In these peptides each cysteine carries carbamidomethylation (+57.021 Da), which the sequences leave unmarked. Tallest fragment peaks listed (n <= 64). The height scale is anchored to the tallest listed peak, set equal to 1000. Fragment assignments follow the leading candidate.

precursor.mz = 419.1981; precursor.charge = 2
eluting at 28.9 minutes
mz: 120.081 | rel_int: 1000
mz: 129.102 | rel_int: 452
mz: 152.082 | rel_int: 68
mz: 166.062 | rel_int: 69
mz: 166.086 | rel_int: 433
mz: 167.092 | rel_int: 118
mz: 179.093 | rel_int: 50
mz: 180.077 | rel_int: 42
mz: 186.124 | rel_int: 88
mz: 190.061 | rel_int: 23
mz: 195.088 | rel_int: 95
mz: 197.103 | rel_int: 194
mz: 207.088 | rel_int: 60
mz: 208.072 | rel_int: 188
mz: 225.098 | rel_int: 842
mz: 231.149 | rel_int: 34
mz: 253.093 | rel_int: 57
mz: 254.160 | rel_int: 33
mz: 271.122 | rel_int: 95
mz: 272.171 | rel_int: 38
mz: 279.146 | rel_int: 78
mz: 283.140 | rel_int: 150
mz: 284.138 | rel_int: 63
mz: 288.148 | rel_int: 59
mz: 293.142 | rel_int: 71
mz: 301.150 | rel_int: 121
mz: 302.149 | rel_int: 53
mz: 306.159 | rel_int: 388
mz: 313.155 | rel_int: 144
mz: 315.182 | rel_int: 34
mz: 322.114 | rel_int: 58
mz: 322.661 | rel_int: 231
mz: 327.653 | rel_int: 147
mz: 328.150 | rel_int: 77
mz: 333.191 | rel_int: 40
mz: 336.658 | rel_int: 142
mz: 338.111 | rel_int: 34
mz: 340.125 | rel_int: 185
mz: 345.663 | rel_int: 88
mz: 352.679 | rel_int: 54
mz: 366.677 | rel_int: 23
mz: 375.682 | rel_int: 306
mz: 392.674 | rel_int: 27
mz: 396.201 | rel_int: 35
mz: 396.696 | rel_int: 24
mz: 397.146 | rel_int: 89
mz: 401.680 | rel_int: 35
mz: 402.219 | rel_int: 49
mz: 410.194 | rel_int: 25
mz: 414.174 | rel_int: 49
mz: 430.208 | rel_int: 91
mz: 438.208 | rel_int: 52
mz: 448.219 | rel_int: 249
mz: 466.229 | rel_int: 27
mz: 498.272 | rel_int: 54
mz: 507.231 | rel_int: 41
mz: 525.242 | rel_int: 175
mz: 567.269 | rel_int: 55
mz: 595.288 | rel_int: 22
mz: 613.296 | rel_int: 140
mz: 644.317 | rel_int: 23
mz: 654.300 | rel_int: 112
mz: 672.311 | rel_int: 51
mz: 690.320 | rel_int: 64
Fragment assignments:
120.081 imm F
166.086 y1
186.124 internal-GK
197.103 a2
207.088 b2-H2O
225.098 b2
253.093 internal-HD
301.150 internal-DGK
313.155 y2
322.114 b3-H2O
327.653 b6-H2O(2+)
333.191 internal-GKF
336.658 b6(2+)
340.125 b3
366.677 y6-H2O(2+)
375.682 y6(2+)
397.146 b4
410.194 parent-H2O(2+)
438.208 internal-HDGK
448.219 internal-DGKF
498.272 y4
507.231 b5-H2O
525.242 b5
595.288 y5-H2O
613.296 y5
644.317 a6
654.300 b6-H2O
672.311 b6
Peptide: SHDGKFF (99%)
Modified residues: none
Formula: C39H52N10O11
Precursor error: -0.1 ppm
Cleavages seen: 6 of 6
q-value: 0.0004
Species: Homo sapiens
Stretches of unproven order: none

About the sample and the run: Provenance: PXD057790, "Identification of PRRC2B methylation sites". Organism: Homo sapiens. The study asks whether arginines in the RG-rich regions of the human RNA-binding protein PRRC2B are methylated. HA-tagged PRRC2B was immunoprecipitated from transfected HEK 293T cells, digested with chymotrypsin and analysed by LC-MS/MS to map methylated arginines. Experimental condition: strain: HEK 293T; extract: chymotrypsin digest. For digestion, chymotrypsin was used. Setup: Q Exactive, HCD.